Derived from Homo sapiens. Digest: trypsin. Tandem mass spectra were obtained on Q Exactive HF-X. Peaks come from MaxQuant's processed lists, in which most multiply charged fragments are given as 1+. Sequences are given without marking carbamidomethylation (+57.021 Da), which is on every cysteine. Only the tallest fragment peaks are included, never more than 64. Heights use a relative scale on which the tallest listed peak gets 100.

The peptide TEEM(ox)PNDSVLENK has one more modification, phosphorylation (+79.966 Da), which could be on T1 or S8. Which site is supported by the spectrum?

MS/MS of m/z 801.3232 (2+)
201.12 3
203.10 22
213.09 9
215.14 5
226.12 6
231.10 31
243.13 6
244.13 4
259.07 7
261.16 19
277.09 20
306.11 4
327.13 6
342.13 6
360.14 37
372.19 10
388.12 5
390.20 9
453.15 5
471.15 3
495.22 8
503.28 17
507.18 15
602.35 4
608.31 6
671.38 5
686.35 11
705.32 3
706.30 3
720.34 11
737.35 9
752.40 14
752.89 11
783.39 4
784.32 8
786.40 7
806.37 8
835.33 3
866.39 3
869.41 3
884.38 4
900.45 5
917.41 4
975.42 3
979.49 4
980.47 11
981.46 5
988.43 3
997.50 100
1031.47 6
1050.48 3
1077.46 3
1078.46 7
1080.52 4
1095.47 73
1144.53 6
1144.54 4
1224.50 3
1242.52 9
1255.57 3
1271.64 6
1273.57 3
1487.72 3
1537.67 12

The evidence from b(2) at 231.10, b(3) at 360.14 and y(9) at 1095.47 fits S8 and not T1. It sits on S8: TEEM(ox)PNDS(ph)VLENK.

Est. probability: 99%
Peak assignments:
a(2) 203.10
b(2)-H2O 213.09
internal LE-CO 215.14
b(2) 231.10
internal LE 243.13
y(2)-NH3 244.13
y(2) 261.16
internal EM(ox) 277.09
internal PND 327.13
b(3)-H2O 342.13
b(3) 360.14
y(3)-H2O 372.19
y(3) 390.20
y(4) 503.28
b(4) 507.18
y(5) 602.35
y(6)-H3PO4 671.38
y(7)-H3PO4 786.40
y(7) 884.38
y(8)-H3PO4 900.45
y(9)-H3PO4 997.50
y(9)-H2O 1077.46
y(9)-NH3 1078.46
y(9) 1095.47
y(10)-H3PO4 1144.53
y(10)-H2O 1224.50
y(11)-H3PO4 1273.57